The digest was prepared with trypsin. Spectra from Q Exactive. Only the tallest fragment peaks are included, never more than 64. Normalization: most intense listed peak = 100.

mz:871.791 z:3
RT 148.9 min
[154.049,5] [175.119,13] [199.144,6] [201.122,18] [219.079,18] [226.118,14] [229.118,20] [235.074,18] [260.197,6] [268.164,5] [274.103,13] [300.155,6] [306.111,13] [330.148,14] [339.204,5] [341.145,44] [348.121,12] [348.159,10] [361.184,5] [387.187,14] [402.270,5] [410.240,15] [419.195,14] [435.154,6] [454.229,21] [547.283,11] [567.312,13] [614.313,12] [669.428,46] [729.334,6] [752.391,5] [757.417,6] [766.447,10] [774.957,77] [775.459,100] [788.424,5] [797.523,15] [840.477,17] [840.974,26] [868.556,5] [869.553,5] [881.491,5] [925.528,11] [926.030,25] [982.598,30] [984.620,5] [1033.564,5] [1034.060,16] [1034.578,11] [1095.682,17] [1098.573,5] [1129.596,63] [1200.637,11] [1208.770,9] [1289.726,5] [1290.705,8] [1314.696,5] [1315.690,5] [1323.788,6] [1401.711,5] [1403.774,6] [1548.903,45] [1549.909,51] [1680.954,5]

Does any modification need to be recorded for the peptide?
Yes. Reportable: oxidation on M3.

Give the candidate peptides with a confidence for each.
LSM[Oxidation]AESEGLMPQDLINAKPVAAAIK, probability 0.99

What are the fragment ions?
201.122 is b2, 260.197 is y2, 268.164 is int PVA, 274.103 is int SEG, 300.155 is int EGL, 306.111 is int SM[Oxidation]A, 330.148 is b3-H2O, 339.204 is int PVAA, 341.145 is int PQD, 348.121 is int M[Oxidation]AE, 348.159 is b3, 387.187 is int SEGL, 402.270 is y4, 410.240 is int PVAAA, 419.195 is b4, 435.154 is int SM[Oxidation]AE, 454.229 is int PQDL, 567.312 is int PQDLI, 669.428 is y7, 766.447 is y15-NH3^2, 774.957 is y15^2, 775.459 is y15^2 13C, 797.523 is y8, 840.477 is y16^2, 840.974 is y16^2 13C, 868.556 is y9, 869.553 is y9 13C, 925.528 is y18^2, 926.030 is y18^2 13C, 982.598 is y10, 1033.564 is y20^2, 1095.682 is y11, 1208.770 is y12, 1323.788 is y13, 1548.903 is y15, 1549.909 is y15 13C
Another precursor seems to contribute: VELSNAPLMQLSVADR, 2+, precursor 871.96. Ions: 175.119 is y1, 229.118 is b2, 361.184 is y3, 547.283 is y5, 614.313 is b6, 788.424 is y7, 1129.596 is y10, 1200.637 is y11, 1401.711 is y13